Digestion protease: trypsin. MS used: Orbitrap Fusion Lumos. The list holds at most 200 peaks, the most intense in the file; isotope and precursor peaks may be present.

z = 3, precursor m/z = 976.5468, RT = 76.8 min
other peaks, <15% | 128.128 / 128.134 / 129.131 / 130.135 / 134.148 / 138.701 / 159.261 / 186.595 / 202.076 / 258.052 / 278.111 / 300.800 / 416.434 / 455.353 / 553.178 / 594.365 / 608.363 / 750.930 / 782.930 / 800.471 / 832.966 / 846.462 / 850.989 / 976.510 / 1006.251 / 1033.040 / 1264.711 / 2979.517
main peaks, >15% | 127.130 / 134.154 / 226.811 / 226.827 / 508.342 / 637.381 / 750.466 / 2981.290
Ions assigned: 508.342 y2, 637.381 y3, 750.466 y4, 1264.711 y9, 608.363 b5²⁺, 782.930 b8²⁺, 1033.040 b13²⁺, 127.130 reporter ion, 128.128 reporter ion, 128.134 reporter ion, 129.131 reporter ion, 130.135 reporter ion, 134.148 reporter ion, 134.154 reporter ion
Matches:
- (tmtpro)-DK(tmtpro)SLYM(ox)TTVTADNILEGK(tmtpro) | 90%
Modified residues: a TMTpro tag on the N-terminus, a TMTpro tag on K2, oxidation on M6 and a TMTpro tag on K18 | Monoisotopic mass: 2926.6143 Da | Precursor mass error: +1.5 ppm | Explained intensity: 41% | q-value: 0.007 | Order not fixed by the main ion series: D1-Y5, M6-T8, T10-N13, G17-K18